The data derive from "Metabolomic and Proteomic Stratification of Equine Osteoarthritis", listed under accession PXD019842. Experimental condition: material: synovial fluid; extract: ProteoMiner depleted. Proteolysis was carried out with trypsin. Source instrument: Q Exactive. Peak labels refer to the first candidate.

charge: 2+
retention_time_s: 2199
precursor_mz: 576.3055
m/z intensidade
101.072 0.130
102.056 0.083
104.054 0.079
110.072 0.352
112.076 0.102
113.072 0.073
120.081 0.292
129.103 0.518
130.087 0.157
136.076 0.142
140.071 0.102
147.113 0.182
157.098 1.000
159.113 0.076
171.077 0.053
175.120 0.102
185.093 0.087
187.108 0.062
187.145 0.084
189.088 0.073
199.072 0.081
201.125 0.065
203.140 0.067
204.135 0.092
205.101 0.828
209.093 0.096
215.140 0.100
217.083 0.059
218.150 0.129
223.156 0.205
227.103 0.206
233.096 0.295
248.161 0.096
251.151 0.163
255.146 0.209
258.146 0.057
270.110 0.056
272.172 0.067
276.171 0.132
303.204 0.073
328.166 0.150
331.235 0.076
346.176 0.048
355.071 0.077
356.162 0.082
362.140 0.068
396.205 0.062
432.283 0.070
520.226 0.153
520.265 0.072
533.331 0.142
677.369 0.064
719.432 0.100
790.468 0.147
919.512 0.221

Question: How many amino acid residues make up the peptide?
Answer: 11 residues in total.

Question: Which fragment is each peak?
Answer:
| m/z | ion |
|---|---|
| 147.113 | y1 |
| 218.150 | y2 |
| 331.235 | y3 |
| 432.283 | y4 |
| 533.331 | y5 |
| 719.432 | y7 |
| 790.468 | y8 |
| 919.512 | y9 |
| 233.096 | b2 |
| 362.140 | b3 |
| 129.103 | y1-H2O |
| 130.087 | y1-NH3 |
| 201.125 | y2-NH3 |
| 205.101 | a2 |
| 258.146 | int(ASV) |
| 102.056 | imm. E |
| 104.054 | imm. M |

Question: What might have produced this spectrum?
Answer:
- TMEASVTTIAK [confident, 99%]

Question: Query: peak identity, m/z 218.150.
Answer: The peak at m/z 218.150 is assigned to y2, which represents the last 2 residues (AK), charge 1+.

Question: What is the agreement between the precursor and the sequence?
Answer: The expected m/z is 576.3025, making the error +5.3 ppm.

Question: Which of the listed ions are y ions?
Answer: y1, y2, y3, y4, y5, y7, y8 and y9.

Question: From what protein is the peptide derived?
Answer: Apolipoprotein B (APOB, A0A3Q2HRX3), residues 3412 to 3422 (shared; other genes: 1).